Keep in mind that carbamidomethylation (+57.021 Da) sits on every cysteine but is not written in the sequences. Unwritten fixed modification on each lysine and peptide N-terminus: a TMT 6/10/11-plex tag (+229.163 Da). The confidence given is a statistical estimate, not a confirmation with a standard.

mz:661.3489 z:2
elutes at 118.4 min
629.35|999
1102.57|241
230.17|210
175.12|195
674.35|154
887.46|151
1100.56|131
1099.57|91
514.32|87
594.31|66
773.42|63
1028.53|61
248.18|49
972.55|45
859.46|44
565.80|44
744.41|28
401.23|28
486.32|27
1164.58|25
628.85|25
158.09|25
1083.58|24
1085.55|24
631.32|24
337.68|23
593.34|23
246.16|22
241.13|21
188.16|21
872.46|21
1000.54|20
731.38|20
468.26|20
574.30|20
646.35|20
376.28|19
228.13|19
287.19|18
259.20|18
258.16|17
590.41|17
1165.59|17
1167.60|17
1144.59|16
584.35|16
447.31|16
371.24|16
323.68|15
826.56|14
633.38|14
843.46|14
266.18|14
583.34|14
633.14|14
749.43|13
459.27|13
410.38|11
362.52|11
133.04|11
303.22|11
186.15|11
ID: GNLCVNLM[Oxidation]R
Confidence in the match: 99%
Precursor error: -1.0 ppm
Matched intensity: 62%
Cleavages seen: 8 of 8
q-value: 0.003
From protein: Complement C1q subcomponent subunit B (C1QB, P02746)
Measured neutral mass: 1320.683 Da
Explained peaks: C(cam) immonium = 133.04, y1-NH3 = 158.09, y1 = 175.12, intact tag = 230.17, y2-CH4SO = 258.16, a1 = 259.20, b1 = 287.19, y3-CH4SO = 371.24, b2 = 401.23, a3 = 486.32, b3 = 514.32, y5-CH4SO = 584.35, p-CH4SO++ = 629.35, y5-NH3 = 631.32, a4 = 646.35, b4 = 674.35, b5 = 773.42, b6 = 887.46, a7 = 972.55, b7 = 1000.54, b8-CH4SO = 1083.58

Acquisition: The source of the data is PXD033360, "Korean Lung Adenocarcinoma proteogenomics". Source species: Homo sapiens. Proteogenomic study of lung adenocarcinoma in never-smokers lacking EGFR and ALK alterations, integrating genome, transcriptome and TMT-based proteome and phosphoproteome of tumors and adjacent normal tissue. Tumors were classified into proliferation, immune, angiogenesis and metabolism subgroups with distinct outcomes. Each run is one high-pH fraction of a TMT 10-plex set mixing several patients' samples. Recorded for this sample: material: lung tissue; clinical group: never-smoker lung adenocarcinoma without EGFR or ALK alteration; extract: tryptic peptides, high-pH reversed-phase fraction, global proteome; fraction: 7. Proteolytic enzyme: trypsin. MS2 spectra: HCD, acquired on Q Exactive.